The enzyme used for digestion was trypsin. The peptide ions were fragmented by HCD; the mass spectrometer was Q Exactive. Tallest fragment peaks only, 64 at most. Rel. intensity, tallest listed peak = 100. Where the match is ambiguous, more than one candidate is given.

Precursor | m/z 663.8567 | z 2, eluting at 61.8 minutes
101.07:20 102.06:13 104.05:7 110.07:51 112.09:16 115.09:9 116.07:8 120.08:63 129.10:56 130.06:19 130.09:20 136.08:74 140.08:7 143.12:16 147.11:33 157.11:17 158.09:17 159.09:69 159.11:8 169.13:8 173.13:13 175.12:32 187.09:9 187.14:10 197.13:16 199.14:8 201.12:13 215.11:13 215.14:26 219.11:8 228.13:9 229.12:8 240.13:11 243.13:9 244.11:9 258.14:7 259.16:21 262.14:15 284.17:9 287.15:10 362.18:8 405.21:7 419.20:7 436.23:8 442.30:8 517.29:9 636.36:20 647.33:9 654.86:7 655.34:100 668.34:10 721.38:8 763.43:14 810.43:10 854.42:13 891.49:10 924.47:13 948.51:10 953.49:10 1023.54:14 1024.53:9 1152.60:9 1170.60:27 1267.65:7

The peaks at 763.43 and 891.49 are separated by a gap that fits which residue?
That is a gap of 128.06, so it matches glutamine (Q) (residue mass 128.06).

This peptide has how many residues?
Its length is 11 residues.

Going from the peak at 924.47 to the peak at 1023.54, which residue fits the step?
Difference 99.07, in line with valine (V) (residue mass 99.07).

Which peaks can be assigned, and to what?
m/z 655.34: parent-17^2
m/z 120.08: imm(F)
m/z 175.12: y1
m/z 1170.60: y10
m/z 101.07: imm(Q)
m/z 158.09: y1-17
m/z 157.11: y1-18
m/z 112.09: imm(R-17)
m/z 1023.54: y9
m/z 763.43: b6
m/z 924.47: y8
m/z 215.11: y2-17
m/z 810.43: y7
m/z 948.51: b8
m/z 891.49: b7
m/z 287.15: b2-17
m/z 647.33: b5-17
m/z 517.29: b4
m/z 1152.60: b10
m/z 436.23: y4
m/z 362.18: y3-17
m/z 419.20: y4-17
m/z 654.86: parent-18^2

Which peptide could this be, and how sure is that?
1. RFVNFVQGFGR (secure)

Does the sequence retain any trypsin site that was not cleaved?
The enzyme failed to cut after R1, giving a count of 1.

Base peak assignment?
Ion parent-17^2 is the peak at m/z 655.34: the whole peptide after loss of ammonia.